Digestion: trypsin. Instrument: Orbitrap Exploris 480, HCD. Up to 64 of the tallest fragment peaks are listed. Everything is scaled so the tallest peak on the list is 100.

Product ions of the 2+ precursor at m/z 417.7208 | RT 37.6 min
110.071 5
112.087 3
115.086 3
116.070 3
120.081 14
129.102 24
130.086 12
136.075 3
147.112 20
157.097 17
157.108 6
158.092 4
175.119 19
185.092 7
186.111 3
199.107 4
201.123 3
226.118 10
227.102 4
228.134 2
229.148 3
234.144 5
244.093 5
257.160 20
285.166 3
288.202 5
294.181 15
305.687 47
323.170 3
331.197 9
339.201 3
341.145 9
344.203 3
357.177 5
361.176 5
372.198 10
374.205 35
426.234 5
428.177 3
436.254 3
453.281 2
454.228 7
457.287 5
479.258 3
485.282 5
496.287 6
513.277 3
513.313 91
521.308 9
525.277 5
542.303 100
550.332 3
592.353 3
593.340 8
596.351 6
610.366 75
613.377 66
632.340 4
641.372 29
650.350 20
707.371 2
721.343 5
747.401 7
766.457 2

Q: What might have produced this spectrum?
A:
1) SPENIFK [near certain]

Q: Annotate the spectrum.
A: y6^2 (374.205), y1-H2O (129.102), y5 (650.350), y1 (147.112), a2 (157.097), y2 (294.181), immonium F (120.081), y1-NH3 (130.086), y4 (521.308), y6 (747.401), b2 (185.092), y5-H2O (632.340), b4 (428.177)

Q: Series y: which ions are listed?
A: y1, y2, y4, y5 and y6.

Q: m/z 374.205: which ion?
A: At m/z 374.205 the ion is y6^2, which denotes the last 6 residues (PENIFK), charge 2+.

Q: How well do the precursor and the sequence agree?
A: Error in ppm: -1.5 (calculated m/z 417.7214).